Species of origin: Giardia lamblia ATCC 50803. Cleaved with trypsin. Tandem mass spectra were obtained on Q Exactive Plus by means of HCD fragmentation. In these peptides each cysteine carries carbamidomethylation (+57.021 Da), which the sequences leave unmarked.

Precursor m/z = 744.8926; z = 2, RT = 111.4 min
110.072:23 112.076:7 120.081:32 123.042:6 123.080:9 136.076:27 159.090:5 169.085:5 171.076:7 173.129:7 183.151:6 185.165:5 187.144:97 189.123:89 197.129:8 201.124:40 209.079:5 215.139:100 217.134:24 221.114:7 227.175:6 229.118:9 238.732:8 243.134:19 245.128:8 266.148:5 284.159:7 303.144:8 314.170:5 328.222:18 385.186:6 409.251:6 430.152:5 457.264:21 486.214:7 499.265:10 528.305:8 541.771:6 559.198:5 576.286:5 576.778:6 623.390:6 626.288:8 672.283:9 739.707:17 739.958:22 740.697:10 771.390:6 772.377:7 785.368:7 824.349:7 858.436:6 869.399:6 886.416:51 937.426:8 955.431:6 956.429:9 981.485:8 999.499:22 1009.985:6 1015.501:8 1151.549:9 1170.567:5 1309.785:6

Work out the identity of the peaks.
215.139 -> b2; 187.144 -> a2; 189.123 -> y2; 886.416 -> b9; 201.124 -> internal-SI; 999.499 -> b10; 457.264 -> b4; 243.134 -> internal-LE; 328.222 -> b3; 229.118 -> internal-DL; 981.485 -> b10-H2O; 528.305 -> b5; 197.129 -> b2-H2O; 173.129 -> internal-SI-CO; 227.175 -> internal-IL; 771.390 -> b8; 314.170 -> internal-LEA

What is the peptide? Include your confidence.
1) TILEAGDADLTSILG (high)

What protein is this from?
Ribosomal protein L30 (GL50803_0014321, A8B5N7, Giardia intestinalis), residues 95 to 109.

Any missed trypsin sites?
None were missed.

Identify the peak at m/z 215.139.
The identity of the m/z 215.139 peak is b2: the first 2 residues (TI), charge 1+.

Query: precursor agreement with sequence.
Against the calculated m/z of 744.8932, the error is -0.8 ppm.